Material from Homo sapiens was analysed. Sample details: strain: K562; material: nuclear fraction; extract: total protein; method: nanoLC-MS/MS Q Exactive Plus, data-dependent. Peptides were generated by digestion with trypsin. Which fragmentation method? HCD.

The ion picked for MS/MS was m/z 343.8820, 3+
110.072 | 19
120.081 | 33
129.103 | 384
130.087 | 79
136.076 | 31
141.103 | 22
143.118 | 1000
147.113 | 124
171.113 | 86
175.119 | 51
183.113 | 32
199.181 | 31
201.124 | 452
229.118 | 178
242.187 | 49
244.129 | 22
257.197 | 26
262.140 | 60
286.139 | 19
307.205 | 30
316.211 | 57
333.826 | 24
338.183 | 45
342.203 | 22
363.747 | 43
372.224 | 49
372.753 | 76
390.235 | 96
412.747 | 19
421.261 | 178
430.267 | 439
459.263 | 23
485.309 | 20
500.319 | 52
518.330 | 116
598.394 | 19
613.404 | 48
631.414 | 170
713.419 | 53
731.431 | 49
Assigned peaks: 147.113 y1+, 262.140 y2+, 390.235 y3+, 518.330 y4+, 631.414 y5+, 316.211 y5++, 372.753 y6++, 430.267 y7++, 171.113 b2+, 286.139 b3+, 129.103 y1-H2O+, 130.087 y1-NH3+, 244.129 y2-H2O+, 372.224 y3-H2O+, 500.319 y4-H2O+, 613.404 y5-H2O+, 307.205 y5-H2O++, 363.747 y6-H2O++, 421.261 y7-H2O++, 143.118 a2+, 201.124 int. ID-CO, 229.118 int. ID, 242.187 int. LK, 257.197 int. KK, 342.203 int. IDL, 485.309 int. LKKD
Likeliest peptide: GIDLLKKDK (confidence 99%)
Modified residues: none; Molecular formula: C46H84N12O14; Mass error: +1.1 ppm; Intensity explained: 90%; Bonds covered: 7 of 8; From protein: Matrin-3 (MATR3, P43243); Protein positions: 583-591; Species: Homo sapiens